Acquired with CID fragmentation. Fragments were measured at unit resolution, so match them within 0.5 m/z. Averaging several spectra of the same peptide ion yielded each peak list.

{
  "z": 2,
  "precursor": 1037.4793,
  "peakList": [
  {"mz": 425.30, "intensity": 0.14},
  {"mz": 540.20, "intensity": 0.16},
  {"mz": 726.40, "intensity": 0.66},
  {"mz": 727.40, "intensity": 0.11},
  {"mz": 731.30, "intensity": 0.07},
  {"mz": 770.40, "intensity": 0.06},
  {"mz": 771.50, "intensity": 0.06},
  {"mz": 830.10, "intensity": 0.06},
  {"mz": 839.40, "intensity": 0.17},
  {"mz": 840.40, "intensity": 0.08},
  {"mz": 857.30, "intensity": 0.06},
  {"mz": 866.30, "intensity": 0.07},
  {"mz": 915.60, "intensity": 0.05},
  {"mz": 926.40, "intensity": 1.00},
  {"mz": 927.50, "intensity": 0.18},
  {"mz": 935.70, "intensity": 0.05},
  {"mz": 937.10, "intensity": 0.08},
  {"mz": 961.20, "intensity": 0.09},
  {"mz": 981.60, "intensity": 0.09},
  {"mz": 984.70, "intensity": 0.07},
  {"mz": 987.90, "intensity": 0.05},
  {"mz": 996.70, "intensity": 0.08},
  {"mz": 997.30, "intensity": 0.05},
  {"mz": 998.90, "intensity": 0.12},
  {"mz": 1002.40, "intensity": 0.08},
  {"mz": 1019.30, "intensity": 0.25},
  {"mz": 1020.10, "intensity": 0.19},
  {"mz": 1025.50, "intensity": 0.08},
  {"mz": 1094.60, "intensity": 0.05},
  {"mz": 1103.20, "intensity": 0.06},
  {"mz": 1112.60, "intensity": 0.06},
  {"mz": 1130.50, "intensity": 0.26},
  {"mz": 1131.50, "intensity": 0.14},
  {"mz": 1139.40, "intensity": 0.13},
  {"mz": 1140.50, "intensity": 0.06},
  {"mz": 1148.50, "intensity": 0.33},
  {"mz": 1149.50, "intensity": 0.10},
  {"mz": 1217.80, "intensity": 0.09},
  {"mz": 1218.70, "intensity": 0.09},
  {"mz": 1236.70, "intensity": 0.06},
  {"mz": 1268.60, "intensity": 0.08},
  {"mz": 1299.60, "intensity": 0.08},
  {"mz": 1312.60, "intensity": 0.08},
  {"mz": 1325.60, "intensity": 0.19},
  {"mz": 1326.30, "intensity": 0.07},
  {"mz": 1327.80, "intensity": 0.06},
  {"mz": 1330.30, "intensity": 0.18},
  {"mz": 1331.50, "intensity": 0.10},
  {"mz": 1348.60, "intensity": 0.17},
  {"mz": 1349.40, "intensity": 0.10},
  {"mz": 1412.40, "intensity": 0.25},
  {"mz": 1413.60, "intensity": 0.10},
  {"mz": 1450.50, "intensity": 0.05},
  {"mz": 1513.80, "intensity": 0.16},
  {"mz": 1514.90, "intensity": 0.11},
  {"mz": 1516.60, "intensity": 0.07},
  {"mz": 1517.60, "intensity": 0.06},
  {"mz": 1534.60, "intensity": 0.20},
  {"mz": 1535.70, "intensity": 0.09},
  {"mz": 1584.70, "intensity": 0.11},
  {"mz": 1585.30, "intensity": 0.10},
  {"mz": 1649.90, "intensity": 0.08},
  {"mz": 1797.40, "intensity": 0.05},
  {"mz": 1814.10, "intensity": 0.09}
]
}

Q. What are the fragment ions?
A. y3 425.30 | y4 540.20 | y5 726.40 | y5 M+1 727.40 | b8-H2O 731.30 | y6 839.40 | y6 M+1 840.40 | y15++ 866.30 | y7 926.40 | y7 M+1 927.50 | y8 1025.50 | b12-H2O 1130.50 | y9 1139.40 | y9 M+1 1140.50 | b12 1148.50 | b12 M+1 1149.50 | y10 1268.60 | y11 1325.60 | b14 1348.60 | b14 M+1 1349.40 | y13 1513.80 | y13 M+1 1514.90 | b15-H2O 1516.60 | b15 1534.60 | b15 M+1 1535.70 | y14 1584.70 | b16 1649.90

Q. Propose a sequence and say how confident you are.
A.
* GGDLFATSGENVSIWDYSR [0.99]

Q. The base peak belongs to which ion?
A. The peak at m/z 926.40 is assigned to y7, which represents the last 7 residues (SIWDYSR), charge 1+.

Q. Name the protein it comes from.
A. Protein sof1 (sof1, O74340), residues 158 to 176.

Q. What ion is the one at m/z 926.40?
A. The peak at m/z 926.40 is y7: the last 7 residues (SIWDYSR), charge 1+.